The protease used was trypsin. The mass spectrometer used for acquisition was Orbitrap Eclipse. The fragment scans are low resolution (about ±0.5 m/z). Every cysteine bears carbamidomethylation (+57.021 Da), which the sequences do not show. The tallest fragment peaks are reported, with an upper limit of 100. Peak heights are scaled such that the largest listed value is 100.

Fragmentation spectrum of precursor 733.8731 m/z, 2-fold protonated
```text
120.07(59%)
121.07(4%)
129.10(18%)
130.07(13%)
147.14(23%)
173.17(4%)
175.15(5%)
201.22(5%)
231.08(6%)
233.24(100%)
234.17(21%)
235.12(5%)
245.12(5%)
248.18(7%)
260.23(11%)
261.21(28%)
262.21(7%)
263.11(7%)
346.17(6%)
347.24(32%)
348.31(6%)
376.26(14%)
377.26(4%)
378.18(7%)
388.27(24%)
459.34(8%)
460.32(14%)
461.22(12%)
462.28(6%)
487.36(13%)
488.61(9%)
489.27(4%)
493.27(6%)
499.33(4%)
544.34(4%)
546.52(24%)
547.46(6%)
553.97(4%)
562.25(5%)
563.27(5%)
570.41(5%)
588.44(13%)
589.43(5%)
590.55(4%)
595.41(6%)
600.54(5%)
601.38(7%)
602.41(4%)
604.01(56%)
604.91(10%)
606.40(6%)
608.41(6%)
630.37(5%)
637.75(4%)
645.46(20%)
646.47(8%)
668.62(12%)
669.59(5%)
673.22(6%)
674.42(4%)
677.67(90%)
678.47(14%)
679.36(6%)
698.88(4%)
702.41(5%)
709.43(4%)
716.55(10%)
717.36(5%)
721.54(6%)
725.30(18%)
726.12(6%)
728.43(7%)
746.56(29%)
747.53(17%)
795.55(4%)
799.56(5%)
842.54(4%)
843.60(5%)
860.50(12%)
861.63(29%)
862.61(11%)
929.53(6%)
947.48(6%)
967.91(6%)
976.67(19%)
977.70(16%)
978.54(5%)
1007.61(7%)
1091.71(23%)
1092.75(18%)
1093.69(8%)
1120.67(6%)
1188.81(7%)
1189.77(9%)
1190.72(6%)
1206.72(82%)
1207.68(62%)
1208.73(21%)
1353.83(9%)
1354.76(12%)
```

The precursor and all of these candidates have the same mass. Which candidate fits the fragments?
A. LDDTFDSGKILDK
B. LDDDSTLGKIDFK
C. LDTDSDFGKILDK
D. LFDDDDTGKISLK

D

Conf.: secure, 99%
Marked peaks: 233.24 a(2) | 677.67 y(12)^2 | 1206.72 y(11) | 120.07 imm(F) | 604.01 y(11)^2 | 347.24 y(3) | 861.63 y(8) | 746.56 y(7) | 261.21 b(2) | 546.52 y(10)^2 | 1091.71 y(10) | 147.14 y(1) | 645.46 y(6) | 976.67 y(9) | 1092.75 y(10) M+1 | 129.10 y(1)-18 | 747.53 y(7) M+1 | 376.26 b(3) | 460.32 y(4) | 588.44 y(5) | 668.62 y(12)-18^2 | 260.23 y(2) | 862.61 y(8) M+1 | 1189.77 b(11)-18 or y(11)-17 | 1353.83 y(12) | 646.47 y(6) M+1 | 1007.61 b(9) | 606.40 b(5) | 1120.67 b(10) | 843.60 y(8)-18 | 589.43 y(5) M+1 | 570.41 y(5)-18 | 377.26 b(3) M+1